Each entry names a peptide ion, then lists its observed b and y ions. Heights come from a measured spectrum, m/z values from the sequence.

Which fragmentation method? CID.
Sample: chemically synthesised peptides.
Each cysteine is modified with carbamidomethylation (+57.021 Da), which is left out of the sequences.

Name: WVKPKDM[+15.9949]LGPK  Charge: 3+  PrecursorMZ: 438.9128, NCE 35
147.113|8.7 y1
244.166|6.5 y2
286.155|17.4 b2
301.187|10.9 y3
320.202|8.7 b5^2
338.670|6.5 y6^2
377.716|8.7 b6^2
402.718|6.5 y7^2
414.271|17.4 y4
451.234|89.1 b7^2
507.776|4.3 b8^2
515.292|100.0 y9^2
536.286|8.7 b9^2
561.307|15.2 y5
564.826|82.6 y10^2
584.813|28.3 b10^2
639.398|2.2 b5
676.333|6.5 y6
804.428|2.2 y7
901.460|10.9 b7

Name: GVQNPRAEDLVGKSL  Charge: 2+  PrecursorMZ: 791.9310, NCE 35
285.156|4.0 b3
347.229|4.0 y3
399.199|2.0 b4
404.250|15.0 y4
496.251|2.0 b5
503.319|5.0 y5
540.775|6.0 b10^2
590.309|6.0 b11^2
616.403|15.0 y6
618.820|2.0 b12^2
649.857|5.0 y12^2
652.353|4.0 b6
682.868|8.0 b13^2
713.886|5.0 y13^2
723.390|2.0 b7
726.384|54.0 b14^2
731.430|5.0 y7
763.420|2.0 y14^2
852.432|12.0 b8
931.509|2.0 y9
967.459|45.0 b9
1080.543|35.0 b10
1179.612|100.0 b11
1184.663|10.0 y11
1236.633|38.0 b12
1298.706|4.0 y12
1364.728|3.0 b13

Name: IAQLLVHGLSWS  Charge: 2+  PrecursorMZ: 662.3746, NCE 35
292.129|10.0 y2
313.187|4.0 b3
379.161|18.0 y3
416.756|1.0 b8^2
426.271|6.0 b4
449.743|2.0 y8^2
473.298|1.0 b9^2
492.245|2.0 y4
516.814|4.0 b10^2
539.355|12.0 b5
549.267|5.0 y5
570.314|9.0 y10^2
605.833|18.0 y11^2
609.853|38.0 b11^2
638.424|9.0 b6
686.326|13.0 y6
775.482|6.0 b7
785.394|16.0 y7
832.504|2.0 b8
898.478|10.0 y8
945.588|100.0 b9
1011.562|7.0 y9
1032.620|42.0 b10
1139.621|3.0 y10
1218.699|1.0 b11

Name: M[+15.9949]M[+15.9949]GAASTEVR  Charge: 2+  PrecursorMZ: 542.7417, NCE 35
175.119|8.0 y1
274.187|25.0 y2
295.078|22.0 b2
296.158|3.0 y5^2
352.100|8.0 b3
403.230|10.0 y3
423.137|23.0 b4
469.224|6.0 y9^2
494.174|21.0 b5
504.278|25.0 y4
581.206|3.0 b6
591.310|59.0 y5
662.347|69.0 y6
733.384|23.0 y7
790.405|100.0 y8
811.296|7.0 b8
910.365|8.0 b9
937.441|4.0 y9

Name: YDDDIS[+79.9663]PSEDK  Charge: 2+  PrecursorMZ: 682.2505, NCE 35
262.140|12.0 y2
279.098|16.0 b2
371.636|2.0 y6^2
391.182|5.0 y3
394.124|15.0 b3
428.178|2.0 y7^2
478.214|10.0 y4
485.692|2.0 y8^2
509.151|30.0 b4
543.205|7.0 y9^2
575.267|50.0 y5
600.719|6.0 y10^2
622.235|50.0 b5
742.266|100.0 y6
789.234|1.0 b6
855.350|19.0 y7
970.377|12.0 y8
973.319|1.0 b8
1085.403|33.0 y9
1102.361|7.0 b9
1200.430|5.0 y10
1217.388|3.0 b10

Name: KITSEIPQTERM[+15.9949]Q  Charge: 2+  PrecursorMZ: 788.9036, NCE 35
343.234|2.0 b3
450.213|4.0 y3
453.211|1.0 y7^2
559.309|6.0 b5
579.255|2.0 y4
642.351|3.0 b11^2
668.314|2.0 y11^2
672.393|40.0 b6
680.303|5.0 y5
715.869|8.0 b12^2
724.856|4.0 y12^2
808.362|2.0 y6
897.504|3.0 b8
905.415|100.0 y7
998.552|2.0 b9
1018.499|15.0 y8
1127.594|5.0 b10
1147.541|3.0 y9
1234.573|5.0 y10
1283.695|1.0 b11
1335.621|11.0 y11
1448.705|2.0 y12